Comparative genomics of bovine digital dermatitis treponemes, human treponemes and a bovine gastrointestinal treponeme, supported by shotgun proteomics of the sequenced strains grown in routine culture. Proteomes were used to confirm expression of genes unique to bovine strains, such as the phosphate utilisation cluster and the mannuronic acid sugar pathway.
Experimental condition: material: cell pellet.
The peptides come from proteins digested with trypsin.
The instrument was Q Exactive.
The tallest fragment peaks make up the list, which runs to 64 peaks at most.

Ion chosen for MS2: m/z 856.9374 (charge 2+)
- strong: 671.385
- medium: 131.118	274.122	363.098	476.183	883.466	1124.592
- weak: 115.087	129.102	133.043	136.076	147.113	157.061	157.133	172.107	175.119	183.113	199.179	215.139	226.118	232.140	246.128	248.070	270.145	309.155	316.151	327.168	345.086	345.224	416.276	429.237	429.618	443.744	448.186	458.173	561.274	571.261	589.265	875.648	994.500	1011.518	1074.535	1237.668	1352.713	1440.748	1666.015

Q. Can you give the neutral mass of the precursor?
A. 1711.860 Da, where the mass equals 2 times (m/z − 1.00728).

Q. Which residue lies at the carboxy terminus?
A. It is arginine (R).

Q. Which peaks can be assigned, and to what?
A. 175.119: y1, 232.140: y2, 345.224: y3, 671.385: y6, 883.466: y8, 1011.518: y9, 1124.592: y10, 1237.668: y11, 1352.713: y12, 274.122: b2, 476.183: b4, 589.265: b5, 429.237: y4-NH3, 994.500: y9-NH3, 458.173: b4-H2O, 571.261: b5-H2O, 246.128: a2, 448.186: a4, 215.139: int(TI), 226.118: int(QP), 248.070: int(C(+57.02)S), 309.155: int(PQT-H2O), 316.151: int(SDI), 327.168: int(PQT), 345.086: int(C(+57.02)SD-H2O), 363.098: int(C(+57.02)SD), 133.043: imm(C(cam))

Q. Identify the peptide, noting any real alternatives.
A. IC(+57.02)SDIIQPDPQTIGR - confident, 99%

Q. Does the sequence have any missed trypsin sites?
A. Zero missed sites.

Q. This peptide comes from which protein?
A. Ribosomal small subunit Rsm22 (HMPREF9195_00749, A0AA87TFD8, Treponema medium), residues 406 to 420.